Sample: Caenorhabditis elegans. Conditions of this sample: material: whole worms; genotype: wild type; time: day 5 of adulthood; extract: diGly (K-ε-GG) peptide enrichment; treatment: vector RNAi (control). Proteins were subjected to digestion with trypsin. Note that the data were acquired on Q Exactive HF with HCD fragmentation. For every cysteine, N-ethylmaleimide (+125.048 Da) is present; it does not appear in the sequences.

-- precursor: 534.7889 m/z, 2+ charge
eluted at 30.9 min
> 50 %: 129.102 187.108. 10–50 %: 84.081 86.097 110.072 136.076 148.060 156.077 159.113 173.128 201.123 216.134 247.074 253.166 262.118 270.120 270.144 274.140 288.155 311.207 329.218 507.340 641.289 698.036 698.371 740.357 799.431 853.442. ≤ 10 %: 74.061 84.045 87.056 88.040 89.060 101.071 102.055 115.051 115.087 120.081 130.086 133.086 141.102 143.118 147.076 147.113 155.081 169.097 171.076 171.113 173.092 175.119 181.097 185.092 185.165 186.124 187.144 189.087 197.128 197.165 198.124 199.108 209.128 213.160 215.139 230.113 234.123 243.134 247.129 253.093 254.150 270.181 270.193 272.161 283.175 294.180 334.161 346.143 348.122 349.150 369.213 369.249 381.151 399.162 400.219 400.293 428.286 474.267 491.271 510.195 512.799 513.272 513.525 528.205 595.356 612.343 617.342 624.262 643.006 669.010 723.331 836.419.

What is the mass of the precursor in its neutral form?
That works out to 1067.563 Da: (m/z − 1.00728) × 2.

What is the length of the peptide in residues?
The peptide is 9 residues long.

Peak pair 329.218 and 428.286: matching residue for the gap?
Observed 99.068, residue mass 99.068, matched to valine (V).

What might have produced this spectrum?
SKLVLEENH
Probability correct: 0.99

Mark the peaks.
84.081 (K-NH3 immonium) | 216.134 (b2) | 86.097 (L/I immonium) | 740.357 (y6) | 641.289 (y5) | 853.442 (y7) | 110.072 (H immonium) | 156.077 (y1) | 329.218 (b3) | 311.207 (b3-H2O) | 270.120 (y2) | 528.205 (y4) | 102.055 (E immonium) | 428.286 (b4) | 84.045 (E-H2O immonium) | 198.124 (b2-H2O) | 399.162 (y3) | 87.056 (N immonium) | 199.108 (b2-NH3) | 381.151 (y3-H2O) | 510.195 (y4-H2O) | 624.262 (y5-NH3) | 836.419 (y7-NH3) | 491.271 (y8^2+) | 400.293 (a4) | 723.331 (y6-NH3) | 253.093 (y2-NH3)

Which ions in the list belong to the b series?
b2, b3 and b4.

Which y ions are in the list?
y1, y2, y3, y4, y5, y6, y7 and y8.

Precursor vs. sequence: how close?
Taking 534.7878 as the calculated m/z, the error equals +2.0 ppm.

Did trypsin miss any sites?
Total missed: 1 (after K2).